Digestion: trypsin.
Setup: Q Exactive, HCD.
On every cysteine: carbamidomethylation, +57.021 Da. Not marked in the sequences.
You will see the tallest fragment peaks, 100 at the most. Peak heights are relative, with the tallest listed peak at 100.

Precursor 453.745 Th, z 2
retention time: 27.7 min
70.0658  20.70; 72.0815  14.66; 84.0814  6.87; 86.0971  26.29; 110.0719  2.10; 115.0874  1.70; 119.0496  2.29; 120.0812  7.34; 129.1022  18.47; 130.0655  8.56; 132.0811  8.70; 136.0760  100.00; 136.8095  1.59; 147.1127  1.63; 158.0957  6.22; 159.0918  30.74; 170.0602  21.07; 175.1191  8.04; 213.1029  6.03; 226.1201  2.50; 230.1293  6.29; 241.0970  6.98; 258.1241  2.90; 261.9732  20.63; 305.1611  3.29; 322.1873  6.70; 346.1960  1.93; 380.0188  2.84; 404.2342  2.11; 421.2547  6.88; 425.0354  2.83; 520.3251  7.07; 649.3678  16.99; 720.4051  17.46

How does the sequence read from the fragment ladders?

Precursor at m/z 453.745 and 2+, hence neutral mass 905.475 Da.

y ladder from the C-terminus, baseline water + proton = 19.018:
y1 175.1191: +156.1013 = R
y2 322.1873: +147.0682 = F
y3 421.2547: +99.0674 = V
y4 520.3251: +99.0704 = V
y5 649.3678: +129.0427 = E
y6 720.4051: +71.0373 = A
MH+ minus the last y ion: 186.08 = W

Match = WAEVVFR, mass (calc.) = 905.476 Da.

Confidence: very high, 99%
Fragment matches:
72.0815 imm(V)
120.0812 imm(F)
159.0918 imm(W)
175.1191 y1
230.1293 a2
258.1241 b2
305.1611 y2-NH3
322.1873 y2
404.2342 y3-NH3
421.2547 y3
520.3251 y4
649.3678 y5
720.4051 y6